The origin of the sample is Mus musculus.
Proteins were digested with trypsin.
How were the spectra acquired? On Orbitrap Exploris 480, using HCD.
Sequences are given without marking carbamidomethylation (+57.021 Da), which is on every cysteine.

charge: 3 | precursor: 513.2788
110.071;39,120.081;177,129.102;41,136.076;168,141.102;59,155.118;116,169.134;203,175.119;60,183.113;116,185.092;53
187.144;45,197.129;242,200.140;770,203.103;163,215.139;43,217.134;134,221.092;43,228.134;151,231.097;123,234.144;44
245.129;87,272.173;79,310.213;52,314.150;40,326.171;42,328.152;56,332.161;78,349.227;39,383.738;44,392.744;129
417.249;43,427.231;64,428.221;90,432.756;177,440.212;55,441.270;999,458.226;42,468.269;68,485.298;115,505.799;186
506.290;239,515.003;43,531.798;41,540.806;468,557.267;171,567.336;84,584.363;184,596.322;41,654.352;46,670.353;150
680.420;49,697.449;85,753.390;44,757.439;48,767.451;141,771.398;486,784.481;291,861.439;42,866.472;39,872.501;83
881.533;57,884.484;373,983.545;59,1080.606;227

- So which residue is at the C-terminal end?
  Lysine, written K.

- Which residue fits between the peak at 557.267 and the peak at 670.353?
  The gap is 113.086, which matches leucine or isoleucine (L/I), residue mass 113.084.

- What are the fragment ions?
  y2+ +SK 234.144
y4+ +GH 428.221
y5+ +E 557.267
y6+ +L 670.353
y7+ +T 771.398
y8+ +I 884.484
y9+ +V 983.545
y10+ +P 1080.606
y10++ 540.806
b2+ +NI 228.134
b4+ +TE 458.226
b6+ +PV 654.352
y1-H2O+ 129.102
y7-H2O+ 753.390
y8-H2O+ 866.472
y10-H2O++ 531.798
y11-H2O++ 596.322
b4-H2O+ 440.212
a2+ 200.140
internal PVI 310.213
internal EPV 326.171
internal TEP 328.152
immonium H 110.071

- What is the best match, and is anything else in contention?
  NITEPVITLEGHSK
Posterior probability: 0.99

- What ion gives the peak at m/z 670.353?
  That peak, m/z 670.353, is y6+: the last 6 residues (LEGHSK), charge 1+.

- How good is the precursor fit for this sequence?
  That is an error of -0.1 ppm, since the calculated m/z is 513.2789.

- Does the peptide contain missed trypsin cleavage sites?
  No site was missed.

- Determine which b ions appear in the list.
  b2, b4 and b6.